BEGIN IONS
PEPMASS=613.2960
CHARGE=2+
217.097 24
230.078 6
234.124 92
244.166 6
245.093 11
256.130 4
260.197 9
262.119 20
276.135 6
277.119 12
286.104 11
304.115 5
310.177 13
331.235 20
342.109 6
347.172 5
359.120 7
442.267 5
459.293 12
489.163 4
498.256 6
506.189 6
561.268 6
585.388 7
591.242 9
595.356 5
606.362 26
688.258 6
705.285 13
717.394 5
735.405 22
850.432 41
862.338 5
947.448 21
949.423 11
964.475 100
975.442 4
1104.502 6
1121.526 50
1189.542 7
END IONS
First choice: NFNDEFQAIK
Confidence: 99%
Modifications: none
Elemental formula: C55H80N14O18
Calculated mass: 1224.5775 Da
Mass error: -0.0 ppm
Explained intensity: 67%
Cleavages seen: 7 of 9
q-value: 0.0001
Organism: Saccharomyces cerevisiae
Observed mass: 1224.577 Da
Order not fixed by the main ion series: N1-F2, I9-K10
Fragment matches:
* 230.078 = ND internal
* 234.124 = a2
* 245.093 = b2-NH3
* 260.197 = y2
* 262.119 = b2
* 276.135 = FQ internal
* 277.119 = EF internal
* 331.235 = y3
* 347.172 = FQA internal
* 359.120 = NDE internal
* 442.267 = y4-NH3
* 459.293 = y4
* 506.189 = FNDE internal
* 606.362 = y5
* 717.394 = y6-H2O
* 735.405 = y6
* 850.432 = y7
* 947.448 = y8-NH3
* 964.475 = y8

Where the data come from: organism=Saccharomyces cerevisiae. Enzymatic digestion was performed using trypsin. Mass spectrometer used: Orbitrap Fusion Lumos. The software merged each recognised isotope cluster into one peak at charge 1.